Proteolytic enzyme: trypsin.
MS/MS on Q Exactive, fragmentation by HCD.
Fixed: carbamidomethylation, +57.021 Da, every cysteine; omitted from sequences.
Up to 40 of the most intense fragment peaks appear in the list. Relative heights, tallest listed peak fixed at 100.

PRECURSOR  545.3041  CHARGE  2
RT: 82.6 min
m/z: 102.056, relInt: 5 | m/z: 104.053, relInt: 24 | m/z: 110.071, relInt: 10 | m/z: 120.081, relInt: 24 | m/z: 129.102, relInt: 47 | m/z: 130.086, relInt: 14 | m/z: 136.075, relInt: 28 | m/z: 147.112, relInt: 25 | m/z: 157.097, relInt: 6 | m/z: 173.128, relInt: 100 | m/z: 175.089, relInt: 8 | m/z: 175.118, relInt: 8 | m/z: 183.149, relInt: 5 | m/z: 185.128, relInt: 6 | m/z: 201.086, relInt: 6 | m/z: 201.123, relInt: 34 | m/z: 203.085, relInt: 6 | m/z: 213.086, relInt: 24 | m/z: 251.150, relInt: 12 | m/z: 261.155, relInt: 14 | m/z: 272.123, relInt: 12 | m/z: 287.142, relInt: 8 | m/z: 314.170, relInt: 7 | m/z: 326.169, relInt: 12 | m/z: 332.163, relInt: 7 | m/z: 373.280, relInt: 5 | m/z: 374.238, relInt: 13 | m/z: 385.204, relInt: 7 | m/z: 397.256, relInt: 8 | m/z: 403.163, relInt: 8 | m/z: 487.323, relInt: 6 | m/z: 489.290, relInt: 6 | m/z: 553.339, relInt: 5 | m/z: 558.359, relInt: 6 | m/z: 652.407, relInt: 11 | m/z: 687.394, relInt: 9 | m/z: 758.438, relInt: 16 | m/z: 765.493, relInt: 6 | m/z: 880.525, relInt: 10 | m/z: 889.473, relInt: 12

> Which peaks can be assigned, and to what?
a2: 173.128
y1-H2O: 129.102
b2: 201.123
y1: 147.112
imm. M: 104.053
y7: 758.438
y1-NH3: 130.086
y2: 261.155
y3: 374.238
int(AEA): 272.123
y8: 889.473
y6: 687.394
int(MA-CO): 175.089
int(MAEA): 403.163
int(AEAI): 385.204
b3: 332.163
int(EAI): 314.170
int(AE): 201.086
y5: 558.359
int(AI): 185.128
int(MA): 203.085
y4: 487.323
imm. E: 102.056

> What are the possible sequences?
SLMAEAILNK (99%)
Likely interfering peptide: LPDIVGVHLK (2+, m/z 545.83): b3 326.169, y3 397.256, y6 652.407, y7 765.493, y8 880.525